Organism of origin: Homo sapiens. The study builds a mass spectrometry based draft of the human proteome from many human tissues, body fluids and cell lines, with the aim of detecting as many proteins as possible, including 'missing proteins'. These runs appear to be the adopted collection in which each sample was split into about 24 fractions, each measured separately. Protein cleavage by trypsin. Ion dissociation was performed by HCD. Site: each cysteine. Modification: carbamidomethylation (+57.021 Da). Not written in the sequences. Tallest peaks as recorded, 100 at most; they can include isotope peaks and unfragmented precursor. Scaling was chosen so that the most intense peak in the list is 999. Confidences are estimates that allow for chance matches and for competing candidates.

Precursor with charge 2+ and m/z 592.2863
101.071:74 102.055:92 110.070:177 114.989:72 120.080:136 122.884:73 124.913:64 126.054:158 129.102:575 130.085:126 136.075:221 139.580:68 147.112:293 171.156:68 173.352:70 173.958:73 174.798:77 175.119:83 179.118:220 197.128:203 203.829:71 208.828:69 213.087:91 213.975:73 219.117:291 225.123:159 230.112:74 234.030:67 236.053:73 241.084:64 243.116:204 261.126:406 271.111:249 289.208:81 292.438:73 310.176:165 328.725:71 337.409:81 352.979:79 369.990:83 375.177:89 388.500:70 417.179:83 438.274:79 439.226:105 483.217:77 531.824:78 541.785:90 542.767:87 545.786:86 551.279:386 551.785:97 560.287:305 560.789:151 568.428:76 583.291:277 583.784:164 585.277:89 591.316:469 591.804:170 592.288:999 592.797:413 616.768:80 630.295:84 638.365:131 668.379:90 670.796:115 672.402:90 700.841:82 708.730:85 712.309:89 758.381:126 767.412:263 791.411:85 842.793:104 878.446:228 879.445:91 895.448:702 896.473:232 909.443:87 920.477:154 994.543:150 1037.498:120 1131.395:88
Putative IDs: {"[+42.0106]-M[+15.9949]VQEAEKYK": "almost certain, 99%"}
Intensity explained: 36%
Cleavages seen: 5 of 8
Peak annotations:
ion	m/z
imm Q	101.071
imm E	102.055
y1-H2O+	129.102
y1-NH3+	130.085
imm Y	136.075
y1+	147.112
b2-CH4SO+	225.123
a2+	261.126
b2-H2O+	271.111
y2+	310.176
b3+	417.179
y3+	438.274
y7-H2O++	439.226
parent-CH4SO++	560.287
parent-CH4SO++ isotope	560.789
parent++	592.288
y7+	895.448